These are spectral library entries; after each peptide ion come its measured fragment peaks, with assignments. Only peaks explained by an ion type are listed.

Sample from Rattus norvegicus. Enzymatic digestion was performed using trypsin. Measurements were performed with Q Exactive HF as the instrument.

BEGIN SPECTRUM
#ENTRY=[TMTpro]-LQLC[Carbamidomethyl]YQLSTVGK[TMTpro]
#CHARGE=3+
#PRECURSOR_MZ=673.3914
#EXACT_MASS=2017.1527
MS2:
136.076 : 69.6 = immonium Y | 173.128 : 4.6 = internal-LS-CO | 183.113 : 2.4 = internal-LS-H2O | 201.123 : 2.0 = internal-LS | 214.155 : 2.7 = internal-QL-CO
242.150 : 2.8 = internal-QL | 274.122 : 2.5 = internal-LC[Carbamidomethyl] | 292.129 : 19.4 = internal-YQ | 296.106 : 6.5 = internal-C[Carbamidomethyl]Y-CO | 305.214 : 6.2 = whole tag
324.101 : 4.0 = internal-C[Carbamidomethyl]Y | 390.303 : 2.6 = a1 | 418.298 : 17.0 = b1 | 451.320 : 17.8 = y1 | 452.159 : 6.6 = internal-C[Carbamidomethyl]YQ
508.341 : 98.1 = y2 | 518.362 : 1.9 = a2 | 546.357 : 53.2 = b2 | 607.409 : 29.9 = y3 | 631.446 : 5.1 = a3
659.441 : 74.0 = b3 | 708.457 : 18.2 = y4 | 777.479 : 2.1 = y5-H2O | 791.477 : 12.1 = a4 | 795.489 : 28.1 = y5
802.445 : 3.4 = b4-NH3 | 819.471 : 100.0 = b4 | 908.573 : 7.4 = y6 | 954.539 : 7.7 = a5 | 982.534 : 33.6 = b5
1082.599 : 4.7 = a6 | 1110.593 : 35.0 = b6 | 1223.677 : 13.3 = b7
END SPECTRUM
How sure: 0.99